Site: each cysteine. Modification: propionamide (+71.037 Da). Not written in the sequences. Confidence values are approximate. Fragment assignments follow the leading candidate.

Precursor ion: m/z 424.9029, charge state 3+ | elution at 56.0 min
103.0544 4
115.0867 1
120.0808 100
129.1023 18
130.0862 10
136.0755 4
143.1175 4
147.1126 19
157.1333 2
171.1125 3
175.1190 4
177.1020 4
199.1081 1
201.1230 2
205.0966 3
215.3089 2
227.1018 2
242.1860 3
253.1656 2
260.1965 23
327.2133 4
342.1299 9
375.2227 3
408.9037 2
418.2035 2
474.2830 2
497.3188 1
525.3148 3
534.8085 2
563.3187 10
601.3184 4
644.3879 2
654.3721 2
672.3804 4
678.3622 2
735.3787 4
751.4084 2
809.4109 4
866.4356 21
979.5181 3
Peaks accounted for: y1 +K = 147.1126, y2 +L = 260.1965, y3 +D = 375.2227, y5 +PE = 601.3184, y9²⁺ = 534.8085, y10²⁺ +G = 563.3187, b2 +FG = 205.0966, b4 +LR = 474.2830, b6 +PT = 672.3804, y1-H2O = 129.1023, y1-NH3 = 130.0862, y2-H2O = 242.1860, b6-H2O = 654.3721, a2 = 177.1020, a6 = 644.3879, int. GL-CO = 143.1175, int. GL = 171.1125, int. PT = 199.1081, int. PE = 227.1018, int. GLR = 327.2133, int. PED = 342.1299, immonium F = 120.0808
Peptide candidates:
#1 FGLRPTPEDLK: 0.99
Chemical formula: C58H93N15O17 | Calculated monoisotopic mass: 1271.6874 Da | Precursor error: -0.4 ppm | Explained intensity: 79% | Bond coverage: 7 of 10 | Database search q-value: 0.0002 | Observed mass: 1271.687 Da | Residues the ladder does not order: L3-R4, P5-T6, P7-E8

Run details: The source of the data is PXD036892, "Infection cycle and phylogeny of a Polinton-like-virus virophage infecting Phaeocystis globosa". Protease for the digest: trypsin. Fragmentation type: HCD.